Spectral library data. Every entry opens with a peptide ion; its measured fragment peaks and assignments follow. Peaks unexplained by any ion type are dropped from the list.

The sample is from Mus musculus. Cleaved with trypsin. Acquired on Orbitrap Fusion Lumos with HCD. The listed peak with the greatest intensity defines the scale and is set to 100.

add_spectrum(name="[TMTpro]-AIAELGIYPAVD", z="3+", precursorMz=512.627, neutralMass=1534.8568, ions=[
    (102.055,12,"imm E"),
    (116.034,7,"y1-H2O"),
    (136.076,51,"imm Y"),
    (141.102,16,"internal-PA-CO"),
    (143.118,7,"internal-LG-CO"),
    (169.097,35,"internal-PA"),
    (171.113,9,"internal-LG"),
    (201.087,6,"internal-AE"),
    (233.113,22,"y2"),
    (233.127,6,"internal-YP-CO"),
    (261.123,17,"internal-YP"),
    (268.165,13,"internal-PAV"),
    (332.160,19,"internal-YPA"),
    (348.257,7,"a1"),
    (376.252,32,"b1"),
    (401.203,22,"y4"),
    (461.342,5,"a2"),
    (489.336,50,"b2"),
    (560.374,45,"b3"),
    (661.422,8,"a4"),
    (689.416,91,"b4"),
    (802.502,13,"b5"),
    (841.509,6,"b6-H2O"),
    (859.522,100,"b6"),
    (944.604,5,"a7"),
    (972.602,36,"b7"),
    (1135.663,9,"b8"),
    (1136.671,9,"b8 M+1")
])
ID confidence: 0.99

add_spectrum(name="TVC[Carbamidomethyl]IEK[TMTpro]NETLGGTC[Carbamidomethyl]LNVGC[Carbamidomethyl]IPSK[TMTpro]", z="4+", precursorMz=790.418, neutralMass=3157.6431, ions=[
    (102.055,6,"imm E"),
    (173.128,8,"a2"),
    (201.123,4,"b2"),
    (305.214,9,"intact tag"),
    (318.206,23,"y3++"),
    (361.154,7,"b3"),
    (388.163,4,"internal-C[Carbamidomethyl]LN"),
    (451.320,31,"y1"),
    (538.352,24,"y2"),
    (617.394,4,"y3-H2O"),
    (635.405,100,"y3"),
    (639.838,4,"b8++"),
    (681.355,4,"b9-H2O++"),
    (737.898,4,"b10-H2O++"),
    (748.487,5,"y4"),
    (965.540,7,"y6"),
    (1035.577,5,"b6"),
    (1278.671,5,"b8"),
    (1379.718,5,"b9"),
    (1492.787,6,"b10")
])
ID confidence: 0.99

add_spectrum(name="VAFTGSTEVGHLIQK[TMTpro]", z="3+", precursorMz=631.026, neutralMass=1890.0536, ions=[
    (110.071,17,"imm H"),
    (120.081,100,"imm F"),
    (143.118,33,"a2"),
    (171.113,43,"b2"),
    (191.118,8,"internal-AF-CO"),
    (195.088,8,"internal-GH"),
    (219.113,6,"internal-AF"),
    (221.129,19,"internal-FT-CO"),
    (249.123,15,"internal-FT"),
    (305.214,26,"intact tag"),
    (308.172,8,"internal-GHL"),
    (451.320,73,"y1"),
    (471.806,15,"y5++"),
    (500.318,10,"y6++"),
    (549.852,13,"y7++"),
    (562.357,18,"y2-NH3"),
    (579.379,60,"y2"),
    (664.894,6,"y9++"),
    (692.464,62,"y3"),
    (708.412,8,"y10++"),
    (727.915,6,"y11-H2O++"),
    (736.924,38,"y11++"),
    (778.441,10,"y12-H2O++"),
    (787.449,31,"y12++"),
    (805.548,32,"y4"),
    (860.980,8,"y13++"),
    (896.502,9,"y14++"),
    (942.602,8,"y5"),
    (999.626,28,"y6")
])
ID confidence: 0.99

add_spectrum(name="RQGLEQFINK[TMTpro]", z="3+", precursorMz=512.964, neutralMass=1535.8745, ions=[
    (101.071,7,"imm Q"),
    (102.055,5,"imm E"),
    (120.081,67,"imm F"),
    (228.135,2,"internal-IN"),
    (240.098,4,"internal-EQ-H2O"),
    (258.109,3,"internal-EQ"),
    (292.661,3,"b5++"),
    (305.215,13,"intact tag"),
    (342.189,4,"b3"),
    (427.278,5,"a4"),
    (451.320,33,"y1"),
    (455.273,17,"b4"),
    (547.349,4,"y2-H2O"),
    (548.338,12,"y2-NH3"),
    (556.322,5,"a5"),
    (565.364,100,"y2"),
    (584.316,37,"b5"),
    (661.422,3,"y3-NH3"),
    (678.448,18,"y3"),
    (684.380,10,"a6"),
    (712.373,64,"b6"),
    (825.516,3,"y4"),
    (831.448,46,"a7"),
    (842.419,3,"b7-NH3"),
    (859.443,40,"b7")
])
ID confidence: 0.99

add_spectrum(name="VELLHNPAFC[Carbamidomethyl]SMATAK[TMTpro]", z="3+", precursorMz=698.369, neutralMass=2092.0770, ions=[
    (104.053,14,"imm M"),
    (110.071,14,"imm H"),
    (120.081,35,"imm F"),
    (145.097,8,"internal-AT-CO"),
    (173.092,8,"internal-AT"),
    (201.123,9,"a2"),
    (229.119,17,"b2"),
    (252.109,13,"internal-HN"),
    (305.214,11,"intact tag"),
    (342.203,10,"b3"),
    (437.743,14,"b8++"),
    (451.320,100,"y1"),
    (522.358,76,"y2"),
    (564.351,8,"a5"),
    (592.349,15,"b5"),
    (623.406,78,"y3"),
    (676.434,17,"y4-H2O"),
    (694.444,46,"y4"),
    (706.390,48,"b6"),
    (874.479,38,"b8"),
    (894.503,7,"y6-H2O"),
    (912.511,10,"y6"),
    (1021.549,21,"b9"),
    (1181.580,7,"b10"),
    (1250.600,17,"b11-H2O"),
    (1268.613,9,"b11")
])
ID confidence: 0.99